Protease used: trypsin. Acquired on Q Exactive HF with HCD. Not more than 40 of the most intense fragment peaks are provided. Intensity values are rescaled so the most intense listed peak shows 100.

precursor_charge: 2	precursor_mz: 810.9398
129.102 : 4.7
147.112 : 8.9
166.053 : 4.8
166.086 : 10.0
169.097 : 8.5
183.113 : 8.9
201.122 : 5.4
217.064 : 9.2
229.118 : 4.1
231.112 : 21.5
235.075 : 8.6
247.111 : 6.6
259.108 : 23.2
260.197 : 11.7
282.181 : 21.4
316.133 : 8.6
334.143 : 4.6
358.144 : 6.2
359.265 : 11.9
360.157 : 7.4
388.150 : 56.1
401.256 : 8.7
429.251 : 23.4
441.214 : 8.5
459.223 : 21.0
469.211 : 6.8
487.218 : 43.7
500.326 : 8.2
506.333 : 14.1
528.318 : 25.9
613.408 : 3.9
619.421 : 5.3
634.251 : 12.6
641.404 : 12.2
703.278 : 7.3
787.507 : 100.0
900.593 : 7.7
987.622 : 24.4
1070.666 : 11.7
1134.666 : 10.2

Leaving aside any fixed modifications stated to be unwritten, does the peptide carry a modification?
Yes, the peptide is modified: cyclisation to pyroglutamate on the N-terminus and oxidation on M5.

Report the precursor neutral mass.
It is 1619.865 Da, since (m/z − 1.00728) × 2 gives that value.

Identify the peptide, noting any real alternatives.
(pyro)-QFEVM(ox)SIPALFVLK
Posterior probability: 0.99
Next best: none

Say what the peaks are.
129.102 y1-18, 147.112 y1, 169.097 int(PA), 183.113 int(SI-18), 201.122 int(SI), 217.064 int(M(ox)S-18), 229.118 int(EV), 231.112 a2, 235.075 int(M(ox)S), 247.111 int(VM(ox)), 259.108 b2, 260.197 y2, 282.181 int(IPA), 316.133 int(VM(ox)S-18), 334.143 int(VM(ox)S), 359.265 y3, 360.157 a3, 388.150 b3, 429.251 int(PALF), 459.223 a4, 469.211 b4-18, 487.218 b4, 506.333 y4, 528.318 int(PALFV), 619.421 y5, 634.251 b5, 641.404 int(PALFVL), 703.278 b6-18, 787.507 y7, 900.593 y8, 987.622 y9, 1070.666 y10-64, 1134.666 y10